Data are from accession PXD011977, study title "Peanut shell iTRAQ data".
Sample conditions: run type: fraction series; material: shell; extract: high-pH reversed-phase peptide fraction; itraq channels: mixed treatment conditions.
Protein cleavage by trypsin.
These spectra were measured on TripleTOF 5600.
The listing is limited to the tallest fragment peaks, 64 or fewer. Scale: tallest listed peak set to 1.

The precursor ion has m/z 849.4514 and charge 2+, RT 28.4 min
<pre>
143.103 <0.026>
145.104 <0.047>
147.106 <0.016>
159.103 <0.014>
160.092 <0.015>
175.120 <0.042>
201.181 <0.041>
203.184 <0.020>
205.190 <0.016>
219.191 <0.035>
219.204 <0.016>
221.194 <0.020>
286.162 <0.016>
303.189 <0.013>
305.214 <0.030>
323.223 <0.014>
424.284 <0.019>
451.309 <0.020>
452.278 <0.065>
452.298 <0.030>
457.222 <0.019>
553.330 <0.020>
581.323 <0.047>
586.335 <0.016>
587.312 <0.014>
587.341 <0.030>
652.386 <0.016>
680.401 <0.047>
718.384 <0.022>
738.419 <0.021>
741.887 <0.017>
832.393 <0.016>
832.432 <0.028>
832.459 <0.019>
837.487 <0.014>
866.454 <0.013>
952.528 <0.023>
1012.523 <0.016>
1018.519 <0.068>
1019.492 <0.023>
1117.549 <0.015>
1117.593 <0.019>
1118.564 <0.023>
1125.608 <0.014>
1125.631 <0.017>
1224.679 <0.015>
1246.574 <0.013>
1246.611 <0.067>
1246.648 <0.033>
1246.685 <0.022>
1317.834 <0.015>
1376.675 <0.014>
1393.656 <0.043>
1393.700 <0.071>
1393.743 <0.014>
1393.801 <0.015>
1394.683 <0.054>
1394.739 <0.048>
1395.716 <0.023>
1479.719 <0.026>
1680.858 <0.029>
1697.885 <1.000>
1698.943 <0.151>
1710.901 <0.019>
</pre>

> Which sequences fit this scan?
(itraq8)-FEVWNSSQLQR - very strong, 99%

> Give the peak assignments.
{"175.120": "y1", "305.214": "whole tag", "424.284": "a1", "452.278": "b1", "553.330": "a2", "581.323": "b2", "652.386": "a3", "680.401": "b3", "718.384": "y6", "832.432": "y7", "1018.519": "y8", "1117.593": "y9", "1246.611": "y10", "1395.716": "b9"}